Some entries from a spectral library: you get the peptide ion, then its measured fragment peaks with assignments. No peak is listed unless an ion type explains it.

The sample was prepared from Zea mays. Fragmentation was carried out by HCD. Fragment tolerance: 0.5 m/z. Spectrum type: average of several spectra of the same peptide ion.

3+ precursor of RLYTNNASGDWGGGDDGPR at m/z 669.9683
{158.1, 9} y1-NH3+
{159.0, 48} immonium W
{175.1, 9} y1+
{329.3, 53} y3+
{382.0, 18} b6++
{417.4, 8} b7++
{433.3, 12} b3+
{444.3, 21} y4+
{534.4, 7} b4+
{648.4, 30} b5+
{673.4, 35} y7+
{674.4, 8} y7+ 13C
{730.4, 100} y8+
{731.4, 26} y8+ 13C
{745.5, 7} b6-NH3+
{762.5, 35} b6+
{833.5, 19} b7+
{916.5, 31} y9+
{920.6, 10} b8+
{977.6, 8} b9+
{1075.6, 8} b10-NH3+
{1088.5, 12} y11+
{1092.6, 55} b10+
{1093.6, 24} b10+ 13C
{1175.5, 16} y12+
{1176.6, 7} y12+ 13C
Probability correct: 0.99